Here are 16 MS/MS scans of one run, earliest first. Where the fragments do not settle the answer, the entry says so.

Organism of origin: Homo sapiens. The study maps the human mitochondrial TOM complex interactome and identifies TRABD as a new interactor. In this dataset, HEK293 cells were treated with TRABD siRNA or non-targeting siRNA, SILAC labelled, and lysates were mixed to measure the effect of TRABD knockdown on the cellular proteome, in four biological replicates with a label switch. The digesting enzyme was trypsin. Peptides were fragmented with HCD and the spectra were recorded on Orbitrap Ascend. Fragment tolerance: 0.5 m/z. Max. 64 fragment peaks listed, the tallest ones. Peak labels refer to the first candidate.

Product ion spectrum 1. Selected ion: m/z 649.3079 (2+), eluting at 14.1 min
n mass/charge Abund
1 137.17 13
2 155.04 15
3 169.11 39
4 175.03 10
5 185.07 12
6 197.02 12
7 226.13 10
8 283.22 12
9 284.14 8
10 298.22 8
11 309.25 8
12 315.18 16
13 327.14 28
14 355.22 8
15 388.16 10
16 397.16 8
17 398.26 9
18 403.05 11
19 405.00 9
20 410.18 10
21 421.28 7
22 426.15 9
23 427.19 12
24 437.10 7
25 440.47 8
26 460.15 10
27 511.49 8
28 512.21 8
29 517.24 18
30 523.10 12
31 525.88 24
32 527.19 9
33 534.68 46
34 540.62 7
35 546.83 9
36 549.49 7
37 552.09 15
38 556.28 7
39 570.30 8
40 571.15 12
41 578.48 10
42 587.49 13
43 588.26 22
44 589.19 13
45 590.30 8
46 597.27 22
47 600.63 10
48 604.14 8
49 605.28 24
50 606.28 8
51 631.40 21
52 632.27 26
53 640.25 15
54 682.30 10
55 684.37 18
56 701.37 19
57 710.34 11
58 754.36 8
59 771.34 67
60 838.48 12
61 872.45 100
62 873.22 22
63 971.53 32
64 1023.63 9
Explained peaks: y2 +QK(+8.01) 283.22 | y4 +SG 427.19 | y5 +E 556.28 | y6 +Q 684.37 | y7 +S 771.34 | y8 +T 872.45 | y9 +V 971.53 | y10++ +P 534.68 | b4 327.14 | b5 +V 426.15 | b6 +T 527.19 | y1-H2O 137.17 | y4-NH3 410.18 | y7-NH3 754.36 | b4-H2O 309.25 | a5 398.26 | b2-H2O or y1 155.04 | p-H2O++ 640.25
Proposed peptides: {"DGGPVTSQESGQK(+8.01)": "99%"}

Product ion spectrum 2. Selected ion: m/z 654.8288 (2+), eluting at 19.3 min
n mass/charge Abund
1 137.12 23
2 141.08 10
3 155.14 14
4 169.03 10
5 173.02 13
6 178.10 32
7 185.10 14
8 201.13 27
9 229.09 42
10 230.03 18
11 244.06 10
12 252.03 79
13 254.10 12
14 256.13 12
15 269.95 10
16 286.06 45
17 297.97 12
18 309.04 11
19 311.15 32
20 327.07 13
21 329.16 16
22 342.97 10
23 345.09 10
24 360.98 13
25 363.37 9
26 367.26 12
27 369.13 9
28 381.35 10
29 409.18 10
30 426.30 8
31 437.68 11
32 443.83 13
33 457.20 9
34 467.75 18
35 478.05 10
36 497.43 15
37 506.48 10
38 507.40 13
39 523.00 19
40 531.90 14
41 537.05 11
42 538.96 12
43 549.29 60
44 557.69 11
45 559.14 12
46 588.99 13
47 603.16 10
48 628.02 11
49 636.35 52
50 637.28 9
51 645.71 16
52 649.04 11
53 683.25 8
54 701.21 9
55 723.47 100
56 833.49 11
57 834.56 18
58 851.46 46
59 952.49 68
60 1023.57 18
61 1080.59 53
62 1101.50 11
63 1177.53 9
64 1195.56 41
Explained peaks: y1 +K(+8.01) 155.14 | y2 +P 252.03 | y3 +E 381.35 | y5 +PA 549.29 | y6 +S 636.35 | y7 +S 723.47 | y8 +Q 851.46 | y8++ 426.30 | y9 +T 952.49 | y10 +A 1023.57 | y11 +G 1080.59 | y12 +D 1195.56 | b2 +ID 229.09 | b3 +G 286.06 | y1-H2O 137.12 | y12-H2O 1177.53 | a2 201.13 | a4 329.16 | p-H2O++ 645.71 | y6 iso1 637.28
Proposed peptides: {"IDGATQSSPAEPK(+8.01)": "99%"}

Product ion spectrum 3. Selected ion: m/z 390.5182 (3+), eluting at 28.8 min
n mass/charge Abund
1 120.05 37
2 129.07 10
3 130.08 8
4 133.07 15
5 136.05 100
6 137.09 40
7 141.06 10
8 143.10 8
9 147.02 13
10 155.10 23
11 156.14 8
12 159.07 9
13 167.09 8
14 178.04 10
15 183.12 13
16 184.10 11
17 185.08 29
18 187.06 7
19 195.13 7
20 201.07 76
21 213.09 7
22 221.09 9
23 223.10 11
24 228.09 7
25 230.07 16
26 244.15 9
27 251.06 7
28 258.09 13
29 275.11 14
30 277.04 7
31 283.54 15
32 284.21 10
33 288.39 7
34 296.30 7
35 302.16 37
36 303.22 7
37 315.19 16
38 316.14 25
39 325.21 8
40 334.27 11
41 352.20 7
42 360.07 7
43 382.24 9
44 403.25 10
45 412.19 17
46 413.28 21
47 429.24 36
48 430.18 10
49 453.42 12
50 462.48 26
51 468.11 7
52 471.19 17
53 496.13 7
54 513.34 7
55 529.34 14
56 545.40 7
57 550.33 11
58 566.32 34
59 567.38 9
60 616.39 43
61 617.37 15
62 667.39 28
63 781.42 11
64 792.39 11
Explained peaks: y1 +R(+10.01) 185.08 | y2 +M 316.14 | y3 +L 429.24 | y4 +H 566.32 | y5 +T 667.39 | y5++ 334.27 | y6 +N 781.42 | y7++ +C(+57.02) 471.19 | y8+++ +L 352.20 | y1-H2O 167.09 | y3-NH3 412.19 | y5-H2O++ 325.21 | a2 201.07 | y3 iso1 430.18 | y4 iso1 567.38
Proposed peptides: {"DLC(+57.02)NTHLMR(+10.01)": "99%"}

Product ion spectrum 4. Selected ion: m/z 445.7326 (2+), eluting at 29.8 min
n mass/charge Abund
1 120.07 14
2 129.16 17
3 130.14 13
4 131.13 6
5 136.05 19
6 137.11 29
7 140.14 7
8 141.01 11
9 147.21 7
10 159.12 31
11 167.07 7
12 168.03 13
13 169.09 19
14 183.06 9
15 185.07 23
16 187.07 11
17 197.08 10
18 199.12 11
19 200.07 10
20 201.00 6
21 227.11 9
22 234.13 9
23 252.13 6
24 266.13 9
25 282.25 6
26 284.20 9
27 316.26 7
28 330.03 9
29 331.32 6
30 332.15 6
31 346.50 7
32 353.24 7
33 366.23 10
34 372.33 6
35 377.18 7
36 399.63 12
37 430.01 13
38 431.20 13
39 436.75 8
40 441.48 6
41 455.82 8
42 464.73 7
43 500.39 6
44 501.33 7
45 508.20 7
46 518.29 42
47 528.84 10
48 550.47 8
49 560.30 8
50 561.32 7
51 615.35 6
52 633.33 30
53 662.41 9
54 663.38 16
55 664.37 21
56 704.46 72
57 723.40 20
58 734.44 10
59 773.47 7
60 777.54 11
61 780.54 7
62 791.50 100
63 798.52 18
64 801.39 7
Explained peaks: y1 +R(+10.01) 185.07 | y2 +V 284.20 | y3 +F 431.20 | y4 +S 518.29 | y5 +D 633.33 | y6 +A 704.46 | y7 +S 791.50 | b2 +VS 187.07 | y1-H2O 167.07 | y2-H2O 266.13 | y4-H2O 500.39 | y4-NH3 501.33 | y5-H2O 615.35 | y7-H2O 773.47 | b2-H2O 169.09 | a2 159.12 | p-H2O++ 436.75 | imm(F) 120.07
Proposed peptides: {"VSADSFVR(+10.01)": "99%"}

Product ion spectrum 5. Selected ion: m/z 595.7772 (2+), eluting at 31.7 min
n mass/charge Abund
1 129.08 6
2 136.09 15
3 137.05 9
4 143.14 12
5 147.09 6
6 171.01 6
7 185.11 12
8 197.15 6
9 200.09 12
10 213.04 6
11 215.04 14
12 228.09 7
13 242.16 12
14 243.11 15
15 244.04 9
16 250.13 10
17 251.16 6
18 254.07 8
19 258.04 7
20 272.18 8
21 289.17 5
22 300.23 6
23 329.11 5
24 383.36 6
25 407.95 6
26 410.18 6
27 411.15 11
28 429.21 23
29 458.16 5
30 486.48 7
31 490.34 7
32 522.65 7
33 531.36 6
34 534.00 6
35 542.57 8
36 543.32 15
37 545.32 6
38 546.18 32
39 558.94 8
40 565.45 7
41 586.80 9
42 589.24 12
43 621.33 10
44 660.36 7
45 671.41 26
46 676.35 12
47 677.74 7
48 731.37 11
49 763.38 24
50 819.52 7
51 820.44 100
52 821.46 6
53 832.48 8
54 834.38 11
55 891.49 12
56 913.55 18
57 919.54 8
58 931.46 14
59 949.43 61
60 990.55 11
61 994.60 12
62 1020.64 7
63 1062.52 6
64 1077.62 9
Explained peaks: y1 +R(+10.01) 185.11 | y3 +PF 429.21 | y4 +C(+57.02) 589.24 | y5 +S 676.35 | y6 +S 763.38 | y7 +G 820.44 | y8 +E 949.43 | y9 +L 1062.52 | b2 +GA 129.08 | b3 +L 242.16 | y8-H2O 931.46 | b5-H2O 410.18 | p-H2O++ 586.80 | y7 iso1 821.46
Proposed peptides: {"GALEGSSC(+57.02)PFR(+10.01)": "99%"}

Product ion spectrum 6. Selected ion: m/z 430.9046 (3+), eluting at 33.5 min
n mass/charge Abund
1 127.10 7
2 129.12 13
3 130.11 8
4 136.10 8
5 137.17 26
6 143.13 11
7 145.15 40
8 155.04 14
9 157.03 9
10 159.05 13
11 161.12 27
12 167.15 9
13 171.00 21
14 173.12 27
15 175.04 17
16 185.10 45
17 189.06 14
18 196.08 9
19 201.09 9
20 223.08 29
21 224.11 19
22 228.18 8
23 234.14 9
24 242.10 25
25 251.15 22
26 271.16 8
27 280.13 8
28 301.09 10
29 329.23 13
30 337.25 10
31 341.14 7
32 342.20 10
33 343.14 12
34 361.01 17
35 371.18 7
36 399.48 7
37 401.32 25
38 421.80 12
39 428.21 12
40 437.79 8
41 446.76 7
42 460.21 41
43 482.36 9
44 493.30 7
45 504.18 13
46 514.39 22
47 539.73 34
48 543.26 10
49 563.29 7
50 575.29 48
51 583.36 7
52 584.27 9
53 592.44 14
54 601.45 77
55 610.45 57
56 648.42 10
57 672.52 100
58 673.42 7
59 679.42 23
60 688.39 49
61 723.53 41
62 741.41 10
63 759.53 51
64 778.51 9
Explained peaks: y1 +K(+8.01) 155.04 | y2 +S 242.10 | y3 +W 428.21 | y4 +D 543.26 | y5 +K(+8.01) 679.42 | y6 +V 778.51 | y7++ +N 446.76 | y8++ +D 504.18 | y9++ +A 539.73 | y1-H2O 137.17 | a2 185.10 | a4 371.18 | imm(W) 159.05
Proposed peptides: {"VIADNVK(+8.01)DWSK(+8.01)": "90%"}

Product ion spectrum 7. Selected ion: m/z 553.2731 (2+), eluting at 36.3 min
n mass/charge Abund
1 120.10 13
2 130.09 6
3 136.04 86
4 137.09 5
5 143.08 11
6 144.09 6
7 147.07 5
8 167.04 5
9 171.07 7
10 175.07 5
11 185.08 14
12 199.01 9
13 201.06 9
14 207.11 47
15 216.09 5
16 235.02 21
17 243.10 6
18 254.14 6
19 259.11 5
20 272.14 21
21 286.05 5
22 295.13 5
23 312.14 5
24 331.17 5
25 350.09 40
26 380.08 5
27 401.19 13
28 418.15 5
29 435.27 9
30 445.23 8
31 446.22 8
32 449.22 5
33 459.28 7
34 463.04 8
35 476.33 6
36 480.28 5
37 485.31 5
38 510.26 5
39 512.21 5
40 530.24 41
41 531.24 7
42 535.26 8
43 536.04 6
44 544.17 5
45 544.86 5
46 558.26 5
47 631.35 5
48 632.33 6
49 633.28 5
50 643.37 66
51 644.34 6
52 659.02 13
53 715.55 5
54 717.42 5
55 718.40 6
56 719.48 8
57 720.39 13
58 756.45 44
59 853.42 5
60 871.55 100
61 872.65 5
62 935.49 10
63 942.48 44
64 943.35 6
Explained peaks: y1 +R(+10.01) 185.08 | y2 +S 272.14 | y3 +E 401.19 | y4 +E 530.24 | y5 +L 643.37 | y6 +L 756.45 | y7 +D 871.55 | y8 +A 942.48 | b2 +YA 235.02 | b3 +D 350.09 | y1-H2O 167.04 | y2-H2O 254.14 | y4-H2O 512.21 | y7-H2O 853.42 | b4-H2O 445.23 | b5-H2O 558.26 | a2 207.11 | a4 435.27 | y4 iso1 531.24 | y5 iso1 644.34 | y7 iso1 872.65 | y8 iso1 943.35
Proposed peptides: {"YADLLEESR(+10.01)": "99%"}

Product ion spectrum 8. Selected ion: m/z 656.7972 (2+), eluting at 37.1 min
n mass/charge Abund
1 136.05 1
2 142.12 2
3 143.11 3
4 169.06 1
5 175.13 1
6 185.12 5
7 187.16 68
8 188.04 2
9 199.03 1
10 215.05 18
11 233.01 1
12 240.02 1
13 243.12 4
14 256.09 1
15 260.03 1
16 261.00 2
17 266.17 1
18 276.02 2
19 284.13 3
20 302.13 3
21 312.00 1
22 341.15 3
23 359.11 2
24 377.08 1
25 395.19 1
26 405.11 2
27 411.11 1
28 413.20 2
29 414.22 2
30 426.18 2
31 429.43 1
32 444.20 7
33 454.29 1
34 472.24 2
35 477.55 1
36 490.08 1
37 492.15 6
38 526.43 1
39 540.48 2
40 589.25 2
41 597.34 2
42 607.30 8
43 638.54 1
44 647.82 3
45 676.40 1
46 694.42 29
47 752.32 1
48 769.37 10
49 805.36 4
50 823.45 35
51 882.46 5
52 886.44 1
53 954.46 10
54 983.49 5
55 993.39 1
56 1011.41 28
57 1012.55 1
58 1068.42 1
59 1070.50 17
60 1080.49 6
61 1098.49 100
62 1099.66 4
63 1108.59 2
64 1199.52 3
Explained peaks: y1 +R(+10.01) 185.12 | y3 +C(+57.02)V 444.20 | y4 +Y 607.30 | y5 +S 694.42 | y6 +E 823.45 | y7 +M 954.46 | y8 +G 1011.41 | y9 +S 1098.49 | b2 +TL 215.05 | b3 +S 302.13 | b4 +G 359.11 | y3-H2O 426.18 | y6-H2O 805.36 | y9-H2O 1080.49 | b4-H2O 341.15 | a2 187.16 | p-H2O++ 647.82 | y8 iso1 1012.55 | y9 iso1 1099.66
Proposed peptides: {"TLSGMESYC(+57.02)VR(+10.01)": "99%"}

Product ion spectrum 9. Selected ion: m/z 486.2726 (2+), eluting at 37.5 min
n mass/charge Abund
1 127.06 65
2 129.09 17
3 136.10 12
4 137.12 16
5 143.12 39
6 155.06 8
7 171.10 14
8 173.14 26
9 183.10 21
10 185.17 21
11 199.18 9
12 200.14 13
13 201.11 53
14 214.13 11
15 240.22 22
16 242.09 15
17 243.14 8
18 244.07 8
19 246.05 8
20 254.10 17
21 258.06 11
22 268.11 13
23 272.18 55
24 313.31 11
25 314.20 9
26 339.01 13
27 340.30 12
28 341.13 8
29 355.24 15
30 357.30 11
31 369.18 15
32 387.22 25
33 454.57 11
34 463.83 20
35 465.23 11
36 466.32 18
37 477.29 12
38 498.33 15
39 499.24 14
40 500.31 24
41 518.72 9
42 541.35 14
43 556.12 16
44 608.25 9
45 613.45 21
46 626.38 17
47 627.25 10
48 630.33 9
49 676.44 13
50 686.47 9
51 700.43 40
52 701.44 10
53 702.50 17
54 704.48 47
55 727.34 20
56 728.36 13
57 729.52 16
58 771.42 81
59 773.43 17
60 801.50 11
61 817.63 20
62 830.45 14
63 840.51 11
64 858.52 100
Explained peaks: y1 +R(+10.01) 185.17 | y3 +DS 387.22 | y4 +L 500.31 | y5 +L 613.45 | y6 +S 700.43 | y7 +A 771.42 | y8 +S 858.52 | b2 +IS 201.11 | y3-H2O 369.18 | y8-H2O 840.51 | b2-H2O 183.10 | a2 173.14 | b3-H2O or y2-H2O 254.10 | y2 or b3 272.18 | p-H2O++ 477.29 | y6 iso1 701.44
Proposed peptides: {"ISASLLDSR(+10.01)": "99%"}

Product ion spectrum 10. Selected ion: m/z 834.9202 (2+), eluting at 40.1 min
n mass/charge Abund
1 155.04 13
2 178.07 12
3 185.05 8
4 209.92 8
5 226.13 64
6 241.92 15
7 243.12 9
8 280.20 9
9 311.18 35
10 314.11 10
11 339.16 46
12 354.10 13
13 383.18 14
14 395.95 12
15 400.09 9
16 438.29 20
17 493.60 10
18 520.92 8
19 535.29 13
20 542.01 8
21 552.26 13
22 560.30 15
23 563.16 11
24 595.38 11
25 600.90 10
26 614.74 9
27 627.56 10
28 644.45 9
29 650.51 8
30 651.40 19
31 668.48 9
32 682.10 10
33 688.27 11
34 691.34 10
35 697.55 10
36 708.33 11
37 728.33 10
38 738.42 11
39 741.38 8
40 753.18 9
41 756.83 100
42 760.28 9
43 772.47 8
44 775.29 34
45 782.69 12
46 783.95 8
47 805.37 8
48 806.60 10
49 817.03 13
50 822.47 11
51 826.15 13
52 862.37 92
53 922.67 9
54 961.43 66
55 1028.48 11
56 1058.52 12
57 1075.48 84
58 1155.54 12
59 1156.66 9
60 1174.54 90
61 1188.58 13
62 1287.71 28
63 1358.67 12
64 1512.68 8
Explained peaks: y1 +R(+10.01) 185.05 | y3 +SQ 400.09 | y4 +C(+57.02) 560.30 | y5 +Q 688.27 | y6 +S 775.29 | y7 +S 862.37 | y8 +V 961.43 | y9 +N 1075.48 | y10 +V 1174.54 | y11 +I 1287.71 | y11++ 644.45 | y12 +A 1358.67 | y14 +PG 1512.68 | y14++ 756.83 | y15++ +V 806.60 | b4 311.18 | y3-NH3 383.18 | b8-NH3 691.34 | a3 226.13 | b8 or y13++ 708.33 | p-H2O++ 826.15
Proposed peptides: {"GVPGAIVNVSSQC(+57.02)SQR(+10.01)": "99%"}

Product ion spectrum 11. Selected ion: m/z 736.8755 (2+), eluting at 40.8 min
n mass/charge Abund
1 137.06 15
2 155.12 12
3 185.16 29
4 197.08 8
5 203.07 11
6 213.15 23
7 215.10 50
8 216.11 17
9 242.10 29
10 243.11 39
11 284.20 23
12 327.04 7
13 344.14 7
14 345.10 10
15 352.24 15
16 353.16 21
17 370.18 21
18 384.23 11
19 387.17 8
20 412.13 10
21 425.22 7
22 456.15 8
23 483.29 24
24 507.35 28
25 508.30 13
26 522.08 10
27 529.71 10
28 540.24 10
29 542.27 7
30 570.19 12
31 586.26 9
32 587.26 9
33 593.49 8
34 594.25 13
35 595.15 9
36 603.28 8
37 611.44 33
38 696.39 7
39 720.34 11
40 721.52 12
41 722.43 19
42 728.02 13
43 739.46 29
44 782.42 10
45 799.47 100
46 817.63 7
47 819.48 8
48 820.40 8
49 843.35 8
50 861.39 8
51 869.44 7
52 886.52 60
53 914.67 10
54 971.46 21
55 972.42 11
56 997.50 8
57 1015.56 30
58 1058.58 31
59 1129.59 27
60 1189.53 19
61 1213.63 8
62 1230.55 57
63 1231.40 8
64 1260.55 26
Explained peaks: y1 +K(+8.01) 155.12 | y2 +S 242.10 | y3 +Q 370.18 | y4 +L 483.29 | y5 +Q 611.44 | y6 +Q 739.46 | y7 +F 886.52 | y8 +E 1015.56 | y9 +N 1129.59 | y10 +T 1230.55 | b2 +LE 243.11 | b3 +T 344.14 | b5 +NE 587.26 | y1-H2O 137.06 | y3-H2O 352.24 | y3-NH3 353.16 | y5-H2O 593.49 | y6-NH3 722.43 | y7-NH3 869.44 | y8-H2O 997.50 | b5-NH3 570.19 | a2 215.10 | p-H2O++ 728.02 | y10 iso1 1231.40
Proposed peptides: {"LETNEFQQLQSK(+8.01)": "99%"}

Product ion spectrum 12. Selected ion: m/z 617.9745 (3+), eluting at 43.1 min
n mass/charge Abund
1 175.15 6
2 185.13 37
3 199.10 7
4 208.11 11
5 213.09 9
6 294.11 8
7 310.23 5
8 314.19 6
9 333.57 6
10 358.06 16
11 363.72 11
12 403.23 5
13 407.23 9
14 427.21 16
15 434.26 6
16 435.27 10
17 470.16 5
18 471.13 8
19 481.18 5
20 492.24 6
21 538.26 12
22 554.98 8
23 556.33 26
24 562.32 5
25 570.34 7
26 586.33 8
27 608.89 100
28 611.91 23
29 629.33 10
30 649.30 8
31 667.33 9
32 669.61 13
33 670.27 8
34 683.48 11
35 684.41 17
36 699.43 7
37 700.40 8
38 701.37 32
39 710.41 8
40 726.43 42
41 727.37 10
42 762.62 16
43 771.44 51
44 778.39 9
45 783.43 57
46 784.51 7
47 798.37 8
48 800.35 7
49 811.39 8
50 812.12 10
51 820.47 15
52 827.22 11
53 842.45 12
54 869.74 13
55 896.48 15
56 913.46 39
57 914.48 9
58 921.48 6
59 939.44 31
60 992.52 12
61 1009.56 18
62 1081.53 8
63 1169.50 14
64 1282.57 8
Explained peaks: y1 +R(+10.01) 185.13 | y2 +E 314.19 | y3 +I 427.21 | y4 +E 556.33 | y5 +Q 684.41 | y6 +S 771.44 | y7 +A 842.45 | y8 +P 939.44 | y8++ 470.16 | y10 +DD 1169.50 | y11 +L 1282.57 | y12++ +H 710.41 | y14++ +YG 820.47 | y15++ +V 869.74 | b2 +IV 213.09 | b5 +YGH 570.34 | b6 +L 683.48 | b7 +D 798.37 | b8 +D 913.46 | b10 +PA 1081.53 | b12++ +SQ 649.30 | y4-H2O 538.26 | y5-NH3 667.33 | y8-H2O 921.48 | y12-H2O++ 701.37 | y14-H2O++ 811.39 | b9-H2O 992.52 | b8 iso1 914.48
Proposed peptides: {"IVYGHLDDPASQEIER(+10.01)": "99%"}

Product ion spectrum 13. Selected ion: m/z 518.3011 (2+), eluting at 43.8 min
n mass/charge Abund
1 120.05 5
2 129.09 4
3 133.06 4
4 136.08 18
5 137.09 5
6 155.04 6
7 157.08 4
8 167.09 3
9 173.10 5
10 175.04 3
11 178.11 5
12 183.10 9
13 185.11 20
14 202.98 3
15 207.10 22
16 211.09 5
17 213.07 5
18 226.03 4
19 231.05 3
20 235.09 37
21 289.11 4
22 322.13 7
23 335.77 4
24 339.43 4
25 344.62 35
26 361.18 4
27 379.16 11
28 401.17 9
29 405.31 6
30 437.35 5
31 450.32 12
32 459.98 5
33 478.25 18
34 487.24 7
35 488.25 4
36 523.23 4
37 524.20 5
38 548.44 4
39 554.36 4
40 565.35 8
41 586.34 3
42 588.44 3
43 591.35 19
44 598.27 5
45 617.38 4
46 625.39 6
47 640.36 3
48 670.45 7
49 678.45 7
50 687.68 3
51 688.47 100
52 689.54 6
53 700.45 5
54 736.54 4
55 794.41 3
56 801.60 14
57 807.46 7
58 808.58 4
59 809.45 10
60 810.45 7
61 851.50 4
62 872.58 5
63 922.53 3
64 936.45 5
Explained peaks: y1 +R(+10.01) 185.11 | y2 +H 322.13 | y3 +G 379.16 | y4 +V 478.25 | y5 +L 591.35 | y6 +P 688.47 | y6++ 344.62 | y7 +L 801.60 | y7++ 401.17 | y8 +A 872.58 | b2 +YA 235.09 | b8 851.50 | y1-H2O 167.09 | y3-H2O 361.18 | a2 207.10 | y6 iso1 689.54
Proposed peptides: {"YALPLVGHR(+10.01)": "99%"}

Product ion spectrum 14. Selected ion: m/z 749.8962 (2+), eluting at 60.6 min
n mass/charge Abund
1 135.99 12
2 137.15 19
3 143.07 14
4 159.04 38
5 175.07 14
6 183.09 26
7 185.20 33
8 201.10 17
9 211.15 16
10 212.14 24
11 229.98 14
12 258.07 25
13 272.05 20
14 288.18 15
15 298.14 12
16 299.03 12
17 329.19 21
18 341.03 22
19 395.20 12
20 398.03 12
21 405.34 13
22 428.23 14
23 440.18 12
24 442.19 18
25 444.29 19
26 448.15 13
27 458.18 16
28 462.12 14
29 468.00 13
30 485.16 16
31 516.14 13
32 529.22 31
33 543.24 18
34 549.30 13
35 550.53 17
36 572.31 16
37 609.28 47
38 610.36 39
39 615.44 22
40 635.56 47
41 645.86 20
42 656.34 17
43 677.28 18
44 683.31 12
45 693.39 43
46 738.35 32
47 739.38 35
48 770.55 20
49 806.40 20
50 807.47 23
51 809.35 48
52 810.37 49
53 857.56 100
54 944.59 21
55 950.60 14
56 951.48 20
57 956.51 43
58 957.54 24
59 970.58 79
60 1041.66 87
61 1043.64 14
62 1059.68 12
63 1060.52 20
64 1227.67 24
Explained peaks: y1 +R(+10.01) 185.20 | y3 +SG 329.19 | y4 +I 442.19 | y5 +T 543.24 | y6 +L 656.34 | y7 +N 770.55 | y8 +S 857.56 | y9 +I 970.58 | y10 +A 1041.66 | y11 +W 1227.67 | b2 +EA 201.10 | b3 +A 272.05 | b4 +W 458.18 | b5 +A 529.22 | b9 956.51 | b2-H2O 183.09 | b4-H2O 440.18 | imm(W) 159.04 | b9 iso1 957.54
Proposed peptides: {"EAAWAISNLTISGR(+10.01)": "99%"}

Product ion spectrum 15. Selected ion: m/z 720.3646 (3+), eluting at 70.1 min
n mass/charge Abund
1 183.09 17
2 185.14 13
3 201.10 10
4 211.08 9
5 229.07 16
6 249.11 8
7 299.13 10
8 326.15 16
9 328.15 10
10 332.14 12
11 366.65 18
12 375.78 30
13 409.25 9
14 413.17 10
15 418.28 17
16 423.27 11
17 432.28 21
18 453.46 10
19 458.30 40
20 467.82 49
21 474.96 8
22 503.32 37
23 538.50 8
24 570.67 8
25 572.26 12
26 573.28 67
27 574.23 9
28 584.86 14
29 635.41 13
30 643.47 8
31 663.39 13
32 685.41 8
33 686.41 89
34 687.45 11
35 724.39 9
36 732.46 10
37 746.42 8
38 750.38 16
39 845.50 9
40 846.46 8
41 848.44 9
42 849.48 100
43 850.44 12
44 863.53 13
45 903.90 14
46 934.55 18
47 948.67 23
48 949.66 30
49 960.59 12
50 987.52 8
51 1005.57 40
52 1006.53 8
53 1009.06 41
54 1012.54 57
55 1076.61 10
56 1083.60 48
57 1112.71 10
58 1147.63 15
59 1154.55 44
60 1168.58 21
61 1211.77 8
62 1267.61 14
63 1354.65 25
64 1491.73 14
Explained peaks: y1 +R(+10.01) 185.14 | y3 +C(+57.02)I 458.30 | y4 +D 573.28 | y5 +I 686.41 | y6 +Y 849.48 | y7 +Y 1012.54 | y8 +A 1083.60 | y9 +A 1154.55 | y10 +L 1267.61 | y11 +S 1354.65 | y12 +H 1491.73 | y12++ 746.42 | y15++ +DSI 903.90 | y16++ +L 960.59 | y17++ +P 1009.06 | b10 1005.57 | b10++ 503.32 | b11 +A 1076.61 | b12 +A 1147.63 | b10-H2O 987.52 | y4 iso1 574.23 | y5 iso1 687.45 | y6 iso1 850.44 | b10 iso1 1006.53
Proposed peptides: {"AAPLDSIHSLAAYYIDC(+57.02)IR(+10.01)": "99%"}

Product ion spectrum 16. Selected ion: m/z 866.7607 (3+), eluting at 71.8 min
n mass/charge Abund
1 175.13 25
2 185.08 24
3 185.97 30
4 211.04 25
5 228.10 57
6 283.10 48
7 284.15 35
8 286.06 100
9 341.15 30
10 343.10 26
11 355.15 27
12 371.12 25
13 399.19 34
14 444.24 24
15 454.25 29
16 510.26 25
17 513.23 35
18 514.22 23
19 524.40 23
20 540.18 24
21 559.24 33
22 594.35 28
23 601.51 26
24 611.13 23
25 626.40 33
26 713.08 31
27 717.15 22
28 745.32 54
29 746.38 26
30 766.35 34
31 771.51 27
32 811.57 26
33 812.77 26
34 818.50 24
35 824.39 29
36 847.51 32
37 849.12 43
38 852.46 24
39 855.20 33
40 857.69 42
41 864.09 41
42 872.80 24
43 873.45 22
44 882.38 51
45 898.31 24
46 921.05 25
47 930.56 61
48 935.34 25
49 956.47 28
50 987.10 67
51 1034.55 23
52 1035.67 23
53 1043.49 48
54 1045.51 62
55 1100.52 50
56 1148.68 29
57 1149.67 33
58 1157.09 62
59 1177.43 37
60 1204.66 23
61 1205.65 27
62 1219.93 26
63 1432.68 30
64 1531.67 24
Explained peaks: y1 +R 175.13 | y5 559.24 | y7 +GE 745.32 | y8 +H 882.38 | y9 +Y 1045.51 | y12 +NC(+57.02)L 1432.68 | y12++ 717.15 | y13 +V 1531.67 | y13++ 766.35 | y15++ +NV 872.80 | y16++ +D 930.56 | y17++ +L 987.10 | y18++ +L 1043.49 | y19++ +N 1100.52 | y20++ +I 1157.09 | b2 +(+57.02)-LD 286.06 | b3 +I 399.19 | b4 +N 513.23 | b5 +L 626.40 | b16++ 956.47 | y18-H2O++ 1034.55 | y21-H2O++ 1205.65 | a3 371.12 | b20++ or b10-H2O 1148.68 | y7 iso1 746.38
Proposed peptides: {"(+57.02)-LDINLLDNVVNC(+57.02)LYHGEGAQQR": "60%", "LD(+57.02)INLLDNVVNC(+57.02)LYHGEGAQQR": "10%"}
The site of the modification is ambiguous.